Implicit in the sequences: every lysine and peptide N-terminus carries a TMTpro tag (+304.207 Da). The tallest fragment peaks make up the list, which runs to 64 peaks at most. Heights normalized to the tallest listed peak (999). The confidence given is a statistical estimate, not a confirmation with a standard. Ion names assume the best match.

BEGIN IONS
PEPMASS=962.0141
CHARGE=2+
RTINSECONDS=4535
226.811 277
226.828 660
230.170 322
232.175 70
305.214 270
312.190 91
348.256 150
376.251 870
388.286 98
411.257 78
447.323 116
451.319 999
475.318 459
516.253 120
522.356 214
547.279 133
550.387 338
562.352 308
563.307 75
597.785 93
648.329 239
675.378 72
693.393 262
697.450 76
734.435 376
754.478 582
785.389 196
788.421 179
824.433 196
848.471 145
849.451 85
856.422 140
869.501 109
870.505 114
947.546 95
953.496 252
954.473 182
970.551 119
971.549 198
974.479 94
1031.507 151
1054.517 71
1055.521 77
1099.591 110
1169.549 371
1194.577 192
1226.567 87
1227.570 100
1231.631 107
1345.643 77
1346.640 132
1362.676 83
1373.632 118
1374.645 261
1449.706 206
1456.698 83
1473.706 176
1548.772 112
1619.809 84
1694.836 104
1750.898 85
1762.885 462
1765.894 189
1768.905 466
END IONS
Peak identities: 451.319 (y1 +K); 550.387 (y2 +V); 697.450 (y3 +F); 754.478 (y4 +G); 869.501 (y5 +D); 970.551 (y6 +T); 1099.591 (y7 +E); 376.251 (b1 +A); 475.318 (b2 +V); 562.352 (b3 +S); 693.393 (b4 +M); 824.433 (b5 +M); 1054.517 (b7 +ET); 1169.549 (b8 +D); 1226.567 (b9 +G); 1373.632 (b10 +F); 675.378 (b4-H2O); 348.256 (a1); 447.323 (a2); 1345.643 (a10); 953.496 (precursor-NH3++); 305.214 (intact tag); 870.505 (y5 M+1); 1055.521 (b7 M+1); 1227.570 (b9 M+1)
Possible sequences:
  AVSMMETDGFVK, very strong
Formula: C72[13C]14H141N15[15N]4O25S2 | Monoisotopic mass: 1922.0139 Da | Precursor error: -0.1 ppm | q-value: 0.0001 | From protein: Dihydrolipoyl dehydrogenase (pdhD, Q6MPR7) | Location: 387-398 | Species: Bdellovibrio bacteriovorus | Observed mass: 1922.014 Da

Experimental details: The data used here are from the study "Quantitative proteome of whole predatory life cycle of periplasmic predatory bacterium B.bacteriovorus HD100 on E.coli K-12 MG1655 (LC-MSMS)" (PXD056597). The biological source of the sample is Bdellovibrio bacteriovorus HD100. For digestion, trypsin was used. Instrument for these spectra: Orbitrap Fusion Lumos.